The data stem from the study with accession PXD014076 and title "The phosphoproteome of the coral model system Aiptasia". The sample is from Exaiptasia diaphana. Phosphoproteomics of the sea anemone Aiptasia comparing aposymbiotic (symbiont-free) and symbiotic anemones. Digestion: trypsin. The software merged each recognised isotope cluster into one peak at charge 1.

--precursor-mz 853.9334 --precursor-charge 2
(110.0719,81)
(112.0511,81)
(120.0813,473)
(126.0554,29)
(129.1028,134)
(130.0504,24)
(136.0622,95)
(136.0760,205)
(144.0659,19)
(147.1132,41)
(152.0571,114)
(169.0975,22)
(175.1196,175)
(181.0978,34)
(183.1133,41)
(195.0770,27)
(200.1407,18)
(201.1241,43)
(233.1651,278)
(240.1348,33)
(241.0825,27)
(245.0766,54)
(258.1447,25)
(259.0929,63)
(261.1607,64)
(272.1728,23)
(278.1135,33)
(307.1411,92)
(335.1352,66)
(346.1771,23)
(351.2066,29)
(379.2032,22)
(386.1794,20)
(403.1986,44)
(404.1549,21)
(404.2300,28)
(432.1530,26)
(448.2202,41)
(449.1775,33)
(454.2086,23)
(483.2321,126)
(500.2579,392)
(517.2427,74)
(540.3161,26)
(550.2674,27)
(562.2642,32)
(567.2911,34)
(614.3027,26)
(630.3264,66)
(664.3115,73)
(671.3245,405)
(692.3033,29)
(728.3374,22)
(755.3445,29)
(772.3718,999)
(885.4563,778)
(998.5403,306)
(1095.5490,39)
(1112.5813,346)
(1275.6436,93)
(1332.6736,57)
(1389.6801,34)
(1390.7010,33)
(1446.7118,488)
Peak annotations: 175.1196 (y1); 500.2579 (y4); 614.3027 (y5); 671.3245 (y6); 772.3718 (y7); 885.4563 (y8); 998.5403 (y9); 1112.5813 (y10); 1275.6436 (y11); 1332.6736 (y12); 1389.6801 (y13); 1446.7118 (y14); 261.1607 (b2); 386.1794 (y3-NH3); 483.2321 (y4-NH3); 755.3445 (y7-NH3); 1095.5490 (y10-NH3); 692.3033 (b7-NH3); 233.1651 (a2); 278.1135 (internal-YN); 335.1352 (internal-GYN); 448.2202 (internal-GYNL); 120.0813 (immonium F); 136.0760 (immonium Y)
Match: FLGGGYNLITGNPNNR (near certain)
Modified residues: none
Formula: C75H115N23O23
Calculated mass: 1705.8536 Da
Precursor mass error: -0.8 ppm
Backbone bonds with an ion: 12 of 15
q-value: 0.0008
Protein: MACPF domain-containing protein (A0A913YUD5)
Protein's organism: Exaiptasia diaphana
Order not shown by the fragments: F1-L2, P13-N15